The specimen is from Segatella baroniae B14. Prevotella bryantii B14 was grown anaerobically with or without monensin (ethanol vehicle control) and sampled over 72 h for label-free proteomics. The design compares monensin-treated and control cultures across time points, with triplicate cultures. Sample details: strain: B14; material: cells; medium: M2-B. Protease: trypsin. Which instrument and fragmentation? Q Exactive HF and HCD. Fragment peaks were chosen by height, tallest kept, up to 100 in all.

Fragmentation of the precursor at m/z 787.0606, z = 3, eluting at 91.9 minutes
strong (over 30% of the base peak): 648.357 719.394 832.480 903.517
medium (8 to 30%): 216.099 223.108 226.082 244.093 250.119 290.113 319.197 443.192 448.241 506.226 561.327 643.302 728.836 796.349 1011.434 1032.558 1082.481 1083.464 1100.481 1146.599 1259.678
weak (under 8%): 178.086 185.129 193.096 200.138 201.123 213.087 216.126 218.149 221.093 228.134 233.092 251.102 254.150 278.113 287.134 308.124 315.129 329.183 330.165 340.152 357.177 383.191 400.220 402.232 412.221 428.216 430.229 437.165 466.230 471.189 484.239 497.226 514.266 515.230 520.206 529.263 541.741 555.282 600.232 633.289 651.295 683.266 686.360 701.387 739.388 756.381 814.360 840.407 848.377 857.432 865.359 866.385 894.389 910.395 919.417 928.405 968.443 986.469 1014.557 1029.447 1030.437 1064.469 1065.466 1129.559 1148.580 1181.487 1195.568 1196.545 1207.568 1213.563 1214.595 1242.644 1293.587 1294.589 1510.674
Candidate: YSGYETLNTALNEAIASLETAK, very strong
PTMs: none
Elemental formula: C103H163N25O38
Calculated mass: 2358.1591 Da
Mass error: +0.4 ppm
Cleavages seen: 18 of 21
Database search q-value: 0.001
Source protein: Putative lipoprotein (PBR_0668, D8DZR1)
Protein's organism: Segatella baroniae
Observed mass: 2358.160 Da
Termini: one end was not made by the enzyme
Stretches of unproven order: Y1-S2, T6-L7, A21-K22
Matched peaks: 185.129 is internal AL, 193.096 is internal GY-CO, 200.138 is y2-H2O, 201.123 is y2-NH3, 216.099 is internal NT, 218.149 is y2, 221.093 is internal GY, 223.108 is a2, 226.082 is internal NE-H2O, 228.134 is internal LN, 233.092 is b2-H2O, 244.093 is internal NE, 251.102 is b2, 287.134 is internal NTA, 290.113 is b3-H2O, 308.124 is b3, 315.129 is internal NEA, 319.197 is y3, 329.183 is internal TLN, 330.165 is internal SLE, 357.177 is internal LNE, 400.220 is internal LNTA, 428.216 is internal ALNE, 430.229 is y4-H2O, 437.165 is internal SGYE, 443.192 is a4, 448.241 is y4, 471.189 is b4, 561.327 is y5, 600.232 is b5, 648.357 is y6, 683.266 is b6-H2O, 701.387 is y7-H2O, 719.394 is y7, 796.349 is b7-H2O, 814.360 is b7, 832.480 is y8, 903.517 is y9, 910.395 is b8-H2O, 928.405 is b8, 1011.434 is b9-H2O, 1014.557 is y10-H2O, 1029.447 is b9, 1032.558 is y10, 1082.481 is b10-H2O, 1083.464 is b10-NH3, 1100.481 is b10, 1129.559 is y11-NH3, 1146.599 is y11, 1195.568 is b11-H2O, 1196.545 is b11-NH3, 1213.563 is b11, 1242.644 is y12-NH3, 1259.678 is y12, 1510.674 is b14-NH3